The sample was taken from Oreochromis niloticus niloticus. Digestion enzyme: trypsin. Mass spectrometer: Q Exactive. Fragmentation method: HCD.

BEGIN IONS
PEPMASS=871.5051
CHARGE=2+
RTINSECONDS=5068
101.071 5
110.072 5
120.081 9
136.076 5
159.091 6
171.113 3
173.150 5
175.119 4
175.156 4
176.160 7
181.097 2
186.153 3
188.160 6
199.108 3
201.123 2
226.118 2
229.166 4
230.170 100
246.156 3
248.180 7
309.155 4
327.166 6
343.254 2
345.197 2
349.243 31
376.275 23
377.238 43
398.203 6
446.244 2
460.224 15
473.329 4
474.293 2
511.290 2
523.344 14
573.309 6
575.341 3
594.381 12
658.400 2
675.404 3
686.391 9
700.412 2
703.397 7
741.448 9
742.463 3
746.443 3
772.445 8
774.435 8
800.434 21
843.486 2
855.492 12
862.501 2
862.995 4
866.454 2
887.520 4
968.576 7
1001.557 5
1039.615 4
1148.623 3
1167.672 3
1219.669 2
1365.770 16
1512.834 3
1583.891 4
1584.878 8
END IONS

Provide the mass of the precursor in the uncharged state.
Take the m/z, subtract 1.00728, multiply what remains by 2, and you get 1740.996 Da.

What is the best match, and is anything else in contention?
#1 (tmt)-FPTQALNFAFK(tmt) [confident]

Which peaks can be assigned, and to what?
whole tag = 230.170 | b1+ = 377.238 | a1+ = 349.243 | y1+ = 376.275 | y10+ = 1365.770 | y2+ = 523.344 | y3+ = 594.381 | y5+ = 855.492 | imm F = 120.081 | y4+ = 741.448 | b5+ = 774.435 | b4+ = 703.397 | y6+ = 968.576 | internal PTQA = 398.203 | internal PTQ = 327.166 | b7+ = 1001.557 | imm Q = 101.071 | y7+ = 1039.615 | b6+ = 887.520 | parent-NH3++ = 862.995 | internal PTQ-H2O = 309.155 | b8+ = 1148.623 | b3+ = 575.341 | a4+ = 675.404 | a5+ = 746.443 | y8+ = 1167.672 | internal PT = 199.108 | internal PT-CO = 171.113 | b9+ = 1219.669 | internal PTQAL = 511.290 | parent-H2O++ = 862.501 | internal PT-H2O = 181.097 | b2+ = 474.293

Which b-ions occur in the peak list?
b1, b2, b3, b4, b5, b6, b7, b8 and b9.